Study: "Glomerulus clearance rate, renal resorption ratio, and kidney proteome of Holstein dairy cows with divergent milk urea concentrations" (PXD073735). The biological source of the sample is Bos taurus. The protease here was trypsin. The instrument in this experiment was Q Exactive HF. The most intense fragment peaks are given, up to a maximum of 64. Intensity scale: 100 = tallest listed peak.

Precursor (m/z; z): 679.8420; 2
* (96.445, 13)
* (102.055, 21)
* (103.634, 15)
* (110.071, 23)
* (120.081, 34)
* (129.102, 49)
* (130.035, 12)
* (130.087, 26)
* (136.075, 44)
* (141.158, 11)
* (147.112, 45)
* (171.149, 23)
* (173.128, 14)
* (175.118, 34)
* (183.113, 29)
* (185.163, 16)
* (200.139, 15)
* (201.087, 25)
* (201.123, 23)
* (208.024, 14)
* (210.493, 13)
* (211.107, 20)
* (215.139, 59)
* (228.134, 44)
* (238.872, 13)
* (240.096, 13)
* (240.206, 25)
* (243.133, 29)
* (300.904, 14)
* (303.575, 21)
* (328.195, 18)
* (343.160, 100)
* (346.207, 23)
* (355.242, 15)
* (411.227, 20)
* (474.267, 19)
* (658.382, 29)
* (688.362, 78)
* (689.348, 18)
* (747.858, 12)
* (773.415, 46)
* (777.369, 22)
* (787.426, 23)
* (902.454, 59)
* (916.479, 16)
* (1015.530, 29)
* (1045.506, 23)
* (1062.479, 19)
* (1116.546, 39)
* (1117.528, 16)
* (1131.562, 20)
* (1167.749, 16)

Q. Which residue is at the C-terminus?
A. The residue is arginine (R).

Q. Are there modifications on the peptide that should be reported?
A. The answer is no.

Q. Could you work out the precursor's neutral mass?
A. 1357.669 Da = 2 × (m/z − 1.00728).

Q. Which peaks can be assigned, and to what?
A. [(175.118, "y1 +R"), (688.362, "y6"), (787.426, "y7 +V"), (916.479, "y8 +E"), (1045.506, "y9 +E"), (1116.546, "y10 +A"), (243.133, "b2 +EI"), (102.055, "a1"), (215.139, "a2")]

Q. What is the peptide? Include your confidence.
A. EIAEEVGLEVDR (0.98)
Probable second peptide in the scan: LNDLEDALQQAK [z=2] - y1 147.112, b2 228.134, b3 343.160, y3 346.207, y4 474.267, y6 658.382, y7 773.415, y8 902.454, y9 1015.530